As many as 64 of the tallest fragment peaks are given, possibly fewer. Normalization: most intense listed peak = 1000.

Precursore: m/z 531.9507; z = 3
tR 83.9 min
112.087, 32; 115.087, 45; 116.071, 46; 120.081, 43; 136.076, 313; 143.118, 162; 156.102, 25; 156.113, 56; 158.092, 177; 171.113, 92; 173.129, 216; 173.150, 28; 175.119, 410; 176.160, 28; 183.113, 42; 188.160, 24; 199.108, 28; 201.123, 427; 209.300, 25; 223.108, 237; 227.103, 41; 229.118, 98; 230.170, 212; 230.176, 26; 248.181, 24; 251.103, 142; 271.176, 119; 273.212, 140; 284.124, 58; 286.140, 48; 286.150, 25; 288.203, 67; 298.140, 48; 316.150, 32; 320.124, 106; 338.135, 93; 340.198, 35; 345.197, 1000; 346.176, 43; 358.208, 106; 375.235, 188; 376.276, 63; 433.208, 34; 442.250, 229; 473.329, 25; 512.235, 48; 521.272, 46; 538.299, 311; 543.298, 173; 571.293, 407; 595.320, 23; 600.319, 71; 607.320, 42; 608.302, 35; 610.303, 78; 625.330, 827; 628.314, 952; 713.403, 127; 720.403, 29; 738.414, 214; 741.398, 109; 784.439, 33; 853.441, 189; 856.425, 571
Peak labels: y1 (175.119), y2 (288.203), y3 (375.235), y4 (538.299), y5 (625.330), y6 (738.414), y7 (853.441), b1 (345.197), b2 (442.250), b3 (571.293), b4 (628.314), b5 (741.398), b6 (856.425), y1-NH3 (158.092), y2-NH3 (271.176), y3-NH3 (358.208), y4-NH3 (521.272), y5-H2O (607.320), y5-NH3 (608.302), y6-H2O (720.403), b4-H2O (610.303), a3 (543.298), a4 (600.319), a5 (713.403), internal GL-CO (143.118), internal GL (171.113), internal IS-CO (173.129), internal IS-H2O (183.113), internal PE-CO (199.108), internal IS (201.123), internal SY-CO (223.108), internal PE (227.103), internal LD (229.118), internal SY (251.103), internal PEG (284.124), internal GLD (286.140), internal DIS-H2O (298.140), internal DIS (316.150), internal SYS-H2O (320.124), internal SYS (338.135), internal PEGLD (512.235), imm. R-NH3 (112.087), imm. Y (136.076), cleaved tag (230.170)
Peptide matches:
#1 [TMT6plex]-DPEGLDISYSLR: confident, 99%
Modified residues: a TMT 6/10/11-plex tag on the N-terminus; Error: +3.4 ppm; Backbone bonds with an ion: 11 of 11; From protein: Cadherin-17 (CDH17, Q12864); Residues: 592-603; Taxon: Homo sapiens; Precursor neutral mass: 1592.830 Da; Order not shown by the fragments: none

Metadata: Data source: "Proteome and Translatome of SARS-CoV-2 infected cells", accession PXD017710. Biological source: Homo sapiens. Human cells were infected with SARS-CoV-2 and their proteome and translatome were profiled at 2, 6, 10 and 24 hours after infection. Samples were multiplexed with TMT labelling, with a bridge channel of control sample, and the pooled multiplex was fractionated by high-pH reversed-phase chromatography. Recorded for this sample: run type: fraction series; material: cells; fraction: 2. Proteins were digested with trypsin. Setup: Q Exactive HF, HCD.